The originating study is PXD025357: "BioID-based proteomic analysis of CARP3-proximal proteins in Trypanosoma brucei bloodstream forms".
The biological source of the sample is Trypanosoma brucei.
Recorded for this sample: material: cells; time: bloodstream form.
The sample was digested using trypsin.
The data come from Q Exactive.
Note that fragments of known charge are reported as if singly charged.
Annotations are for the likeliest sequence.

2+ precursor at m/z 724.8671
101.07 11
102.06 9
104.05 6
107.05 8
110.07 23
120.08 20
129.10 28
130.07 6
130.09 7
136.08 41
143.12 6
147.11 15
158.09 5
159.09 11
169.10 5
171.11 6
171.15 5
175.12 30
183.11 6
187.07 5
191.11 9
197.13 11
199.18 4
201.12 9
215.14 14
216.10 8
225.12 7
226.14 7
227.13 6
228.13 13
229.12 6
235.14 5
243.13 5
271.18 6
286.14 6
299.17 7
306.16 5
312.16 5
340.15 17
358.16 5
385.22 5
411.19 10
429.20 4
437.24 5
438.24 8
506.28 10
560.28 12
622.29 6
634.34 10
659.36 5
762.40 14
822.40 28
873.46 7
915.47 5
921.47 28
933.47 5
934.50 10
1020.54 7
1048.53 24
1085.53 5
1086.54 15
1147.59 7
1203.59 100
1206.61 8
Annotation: 147.11 = y(1) +K | 622.29 = y(5) | 822.40 = y(7) +VT | 921.47 = y(8) +V | 1020.54 = y(9) +V | 1206.61 = y(11) +DA | 243.13 = b(2) +EL | 358.16 = b(3) +D | 429.20 = b(4) +A | 129.10 = y(1)-H2O | 130.09 = y(1)-NH3 | 201.12 = y(2)-NH3 | 225.12 = b(2)-H2O | 340.15 = b(3)-H2O | 411.19 = b(4)-H2O | 102.06 = a(1) | 215.14 = a(2) | 286.14 = int. DAV
Proposed peptide: ELDAVVVTC(cam)E(me)TAK, probability 0.85 / anything else, probability 0.15
Mods: carbamidomethylation on C9 and methylation on E10 | Theoretical neutral mass: 1447.7228 Da | Precursor error: -2.2 ppm | Matched intensity: 29% | Bond coverage: 7 of 12 | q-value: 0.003